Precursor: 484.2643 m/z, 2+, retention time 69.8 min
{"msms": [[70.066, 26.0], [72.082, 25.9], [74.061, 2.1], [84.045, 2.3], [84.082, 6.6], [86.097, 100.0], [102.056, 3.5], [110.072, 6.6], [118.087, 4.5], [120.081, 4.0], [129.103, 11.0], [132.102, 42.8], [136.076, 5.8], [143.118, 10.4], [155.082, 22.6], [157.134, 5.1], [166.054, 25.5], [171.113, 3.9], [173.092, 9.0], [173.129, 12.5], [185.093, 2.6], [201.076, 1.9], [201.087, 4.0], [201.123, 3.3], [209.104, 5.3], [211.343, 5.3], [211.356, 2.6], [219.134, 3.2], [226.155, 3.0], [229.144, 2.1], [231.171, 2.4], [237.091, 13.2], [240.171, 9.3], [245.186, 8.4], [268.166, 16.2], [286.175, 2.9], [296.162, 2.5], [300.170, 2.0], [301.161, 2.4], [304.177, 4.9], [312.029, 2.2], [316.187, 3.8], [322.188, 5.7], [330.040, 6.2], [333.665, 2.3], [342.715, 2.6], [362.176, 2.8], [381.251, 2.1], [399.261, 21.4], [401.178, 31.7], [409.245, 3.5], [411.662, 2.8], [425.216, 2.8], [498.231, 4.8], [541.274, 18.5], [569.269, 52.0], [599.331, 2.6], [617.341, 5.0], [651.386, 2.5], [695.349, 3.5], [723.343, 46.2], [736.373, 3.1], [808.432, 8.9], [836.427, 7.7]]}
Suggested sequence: REDPAPGLL, very strong, 99%
Modifications: none
Error: +0.6 ppm
Explained intensity: 65%
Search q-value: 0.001
Protein: E3 ubiquitin-protein ligase Jade-2 (JADE2, Q9NQC1)
Protein positions: 557-565
Organism: Homo sapiens
Precursor neutral mass: 966.514 Da
Order not fixed by the main ion series: R1-D3
Marked peaks: 70.066 = imm. P, 84.045 = imm. E-H2O, 86.097 = imm. L/I, 102.056 = imm. E, 132.102 = y(1), 143.118 = int GL-CO, 155.082 = int PG, 171.113 = int GL, 245.186 = y(2), 268.166 = int PGL, 333.665 = b(6)^2+, 362.176 = b(7)^2+, 381.251 = y(4)-H2O, 399.261 = y(4), 401.178 = b(3), 498.231 = b(4), 541.274 = a(5), 569.269 = b(5), 695.349 = a(7), 723.343 = b(7), 808.432 = a(8), 836.427 = b(8)

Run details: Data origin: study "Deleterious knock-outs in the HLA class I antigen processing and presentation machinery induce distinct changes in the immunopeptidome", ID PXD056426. Source organism: Homo sapiens. Experimental condition: strain: HAP1; material: cultured cells; extract: HLA class I immunopeptides (W6/32 immunoprecipitation). Protease treatment was omitted before the peptides were measured. Precursors were fragmented using HCD; instrument: Q Exactive HF.